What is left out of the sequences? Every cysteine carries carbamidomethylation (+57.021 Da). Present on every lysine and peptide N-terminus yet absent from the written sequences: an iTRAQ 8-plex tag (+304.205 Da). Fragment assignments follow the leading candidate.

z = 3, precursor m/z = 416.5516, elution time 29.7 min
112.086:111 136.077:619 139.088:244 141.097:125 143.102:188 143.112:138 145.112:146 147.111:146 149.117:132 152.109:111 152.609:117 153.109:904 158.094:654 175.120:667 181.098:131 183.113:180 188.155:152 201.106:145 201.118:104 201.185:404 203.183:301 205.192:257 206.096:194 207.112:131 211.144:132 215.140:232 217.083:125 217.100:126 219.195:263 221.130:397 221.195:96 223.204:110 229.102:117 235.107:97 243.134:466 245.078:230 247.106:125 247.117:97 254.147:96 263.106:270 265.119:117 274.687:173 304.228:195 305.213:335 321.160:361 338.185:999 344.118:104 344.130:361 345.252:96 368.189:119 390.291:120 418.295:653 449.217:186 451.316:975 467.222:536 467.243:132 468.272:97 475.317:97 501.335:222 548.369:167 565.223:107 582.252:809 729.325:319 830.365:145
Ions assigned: y1 +R 175.120; y2 +Y 338.185; y3 +E 467.222; y4 +D 582.252; y5 +F 729.325; y6 +T 830.365; b1 +L 418.295; y1-NH3 158.094; y2-NH3 321.160; y3-H2O 449.217; y4-NH3 565.223; b2-H2O 501.335; imm. R-NH3 112.086; imm. Y 136.077; cleaved tag 305.213
Best hit: LTFDEYR
Match confidence: 99%
Other possibilities: none
PTMs: only the fixed ones | Elemental formula: C50[13C]7H86N13[15N]O17 | Precursor mass error: -13.7 ppm | Organism: Felis catus | Precursor neutral mass: 1246.633 Da | Residues the ladder does not order: none

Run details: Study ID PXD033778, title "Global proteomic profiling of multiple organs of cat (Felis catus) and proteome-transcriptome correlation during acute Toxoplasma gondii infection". This sample is of Felis catus origin. Experimental condition: time: 7 days post-infection. Digestion enzyme: trypsin. These spectra were measured on TripleTOF 5600.